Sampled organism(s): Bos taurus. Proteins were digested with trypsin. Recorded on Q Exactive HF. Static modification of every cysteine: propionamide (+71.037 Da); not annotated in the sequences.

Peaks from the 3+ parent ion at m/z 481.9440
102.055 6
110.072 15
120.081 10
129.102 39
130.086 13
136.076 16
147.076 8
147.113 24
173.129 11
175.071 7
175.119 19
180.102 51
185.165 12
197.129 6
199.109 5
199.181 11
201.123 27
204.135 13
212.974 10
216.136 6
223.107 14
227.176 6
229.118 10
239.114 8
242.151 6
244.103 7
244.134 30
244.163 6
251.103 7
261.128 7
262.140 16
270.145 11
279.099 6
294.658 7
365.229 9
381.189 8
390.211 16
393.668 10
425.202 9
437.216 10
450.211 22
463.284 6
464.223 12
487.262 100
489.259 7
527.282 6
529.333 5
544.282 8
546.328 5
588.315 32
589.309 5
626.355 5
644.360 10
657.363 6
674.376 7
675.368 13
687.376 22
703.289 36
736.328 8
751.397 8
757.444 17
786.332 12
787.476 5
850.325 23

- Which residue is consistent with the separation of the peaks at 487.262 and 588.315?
  The residue matching the gap of 101.053 is threonine (T), residue mass 101.048.

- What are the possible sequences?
  VESKTVIVTPSQR [0.99]

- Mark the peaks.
  102.055 → imm(E)
175.119 → y1
201.123 → a2
229.118 → b2
244.134 → y4++
294.658 → y5++
390.211 → y3
487.262 → y4
527.282 → b5-H2O
588.315 → y5
626.355 → b6-H2O
644.360 → b6
687.376 → y6
757.444 → b7

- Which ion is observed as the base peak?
  m/z 487.262 represents y4, namely the last 4 residues (PSQR), charge 1+.

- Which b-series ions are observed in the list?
  b2, b6 and b7.

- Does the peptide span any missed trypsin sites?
  1, C-terminal to K4.